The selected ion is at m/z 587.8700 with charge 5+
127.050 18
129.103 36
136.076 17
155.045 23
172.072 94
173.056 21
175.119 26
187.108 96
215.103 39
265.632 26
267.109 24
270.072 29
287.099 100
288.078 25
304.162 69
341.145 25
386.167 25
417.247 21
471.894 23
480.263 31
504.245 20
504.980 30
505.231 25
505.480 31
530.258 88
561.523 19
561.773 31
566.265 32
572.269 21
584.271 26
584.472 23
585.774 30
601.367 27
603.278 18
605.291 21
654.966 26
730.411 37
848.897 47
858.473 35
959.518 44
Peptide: NGDVC[Carbamidomethyl]ISILHEPGEDKYGYEKPEER with an M+1 precursor
Conf.: 75%
Alternatives: N[Deamidated]GDVC[Carbamidomethyl]ISILHEPGEDKYGYEKPEER, probability 15%
The 1 Da shift has two readings: isotope or deamidation.
From protein: Ubiquitin-conjugating enzyme E2 G1 (UBE2G1, P62253)
Organism: Homo sapiens
Fragment annotation for the leading candidate:
175.12,y1 +R
304.16,y2 +E
530.26,y4 +PE
265.63,y4^2
504.25,y8^2
585.77,y9^2 +Y
471.89,y11^3 +DK
848.90,y14^2 +PGE
566.27,y14^3
654.97,y16^3 +HE
172.07,b2 +NG
287.10,b3 +D
386.17,b4 +V
155.05,b2-NH3
270.07,b3-NH3
584.27,precursor-NH3^5
173.06,GD internal
187.11,DV-CO internal
215.10,DV internal
267.11,HE internal
136.08,imm. Y
584.47,precursor-NH3^5 13C

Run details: The sample was sourced from Homo sapiens. Proteolytic enzyme: trypsin. Dissociation method: HCD.